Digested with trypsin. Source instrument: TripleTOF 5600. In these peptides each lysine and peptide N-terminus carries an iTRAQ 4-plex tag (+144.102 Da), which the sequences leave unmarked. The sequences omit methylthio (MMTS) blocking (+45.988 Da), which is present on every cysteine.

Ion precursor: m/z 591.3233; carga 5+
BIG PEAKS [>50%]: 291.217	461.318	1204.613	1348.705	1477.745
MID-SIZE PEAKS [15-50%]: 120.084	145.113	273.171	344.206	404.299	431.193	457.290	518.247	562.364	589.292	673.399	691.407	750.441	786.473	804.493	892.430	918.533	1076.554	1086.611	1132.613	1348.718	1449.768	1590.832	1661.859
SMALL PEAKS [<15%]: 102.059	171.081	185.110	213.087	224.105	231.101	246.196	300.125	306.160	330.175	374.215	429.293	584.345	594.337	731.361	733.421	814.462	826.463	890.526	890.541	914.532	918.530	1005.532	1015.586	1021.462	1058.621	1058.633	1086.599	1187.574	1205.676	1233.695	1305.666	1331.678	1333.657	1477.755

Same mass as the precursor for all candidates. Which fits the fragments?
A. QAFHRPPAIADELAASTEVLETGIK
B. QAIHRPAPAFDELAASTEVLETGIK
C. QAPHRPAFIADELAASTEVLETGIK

B, which is QAIHRPAPAFDELAASTEVLETGIK. In terms of matched b and y ions, the counts are 14 for A, 20 for B and 14 for C.

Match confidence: firm, 99%
Peak labels:
y(1): 291.217
y(3): 461.318
y(4): 562.364
b(9): 1086.611
b(3): 457.290
y(2): 404.299
y(5): 691.407
y(5)-H2O: 673.399
a(12): 1449.768
b(11): 1348.718
b(2): 344.206
y(6): 804.493
b(1): 273.171
int PAFD: 431.193
b(13): 1590.832
b(7): 918.533
immonium F: 120.084
b(14): 1661.859
b(5): 750.441
y(6)-H2O: 786.473
b(24)++: 1331.678
b(5)-NH3: 733.421
b(4): 594.337
b(12): 1477.755
a(3): 429.293
a(9): 1058.633
b(10): 1233.695
a(7): 890.541
b(8): 1015.586